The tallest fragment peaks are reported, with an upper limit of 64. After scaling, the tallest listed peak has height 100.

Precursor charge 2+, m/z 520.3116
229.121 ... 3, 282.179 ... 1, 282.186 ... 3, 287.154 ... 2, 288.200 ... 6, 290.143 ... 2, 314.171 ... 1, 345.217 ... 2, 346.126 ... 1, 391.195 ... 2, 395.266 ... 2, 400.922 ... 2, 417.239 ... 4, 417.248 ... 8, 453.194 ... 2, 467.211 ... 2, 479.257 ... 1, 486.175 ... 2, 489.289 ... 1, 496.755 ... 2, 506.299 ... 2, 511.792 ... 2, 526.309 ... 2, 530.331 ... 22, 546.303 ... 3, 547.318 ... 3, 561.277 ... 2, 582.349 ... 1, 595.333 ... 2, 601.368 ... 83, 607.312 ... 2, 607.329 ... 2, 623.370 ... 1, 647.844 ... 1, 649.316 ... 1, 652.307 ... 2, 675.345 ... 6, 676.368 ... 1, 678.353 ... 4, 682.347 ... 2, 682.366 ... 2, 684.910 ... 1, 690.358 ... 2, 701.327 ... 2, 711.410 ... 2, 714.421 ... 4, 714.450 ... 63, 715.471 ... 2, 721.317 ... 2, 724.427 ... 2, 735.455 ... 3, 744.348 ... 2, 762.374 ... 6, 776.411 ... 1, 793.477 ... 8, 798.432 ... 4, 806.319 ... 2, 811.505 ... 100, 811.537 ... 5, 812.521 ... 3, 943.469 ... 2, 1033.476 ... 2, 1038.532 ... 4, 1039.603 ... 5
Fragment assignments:
mz,ion
288.200,y2 +LR
417.248,y3 +E
530.331,y4 +I
601.368,y5 +A
714.450,y6 +L
811.505,y7 +P
229.121,b2 +EV
623.370,b6
511.792,p-NH3 2+
282.179,int PLA
314.171,int AIE
395.266,int PLAI
ID: EVPLAIELR
Estimated probability: 99%
Modified residues: none
Formula: C47H82N12O14
Monoisotopic mass: 1038.6073 Da
Precursor mass error: +1.3 ppm
Matched intensity: 69%
Backbone bonds with an ion: 6 of 8
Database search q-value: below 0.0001
Precursor neutral mass: 1038.609 Da
Residues the ladder does not order: E1-V2, L8-R9

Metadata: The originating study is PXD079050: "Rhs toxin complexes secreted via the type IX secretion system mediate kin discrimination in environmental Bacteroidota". Organism(s): Chryseobacterium nematophagum. Conditions of this sample: material: culture supernatant (secreted proteins); time: overnight culture; extract: TCA precipitation. Proteins were proteolysed with trypsin. Instrument for these spectra: timsTOF HT.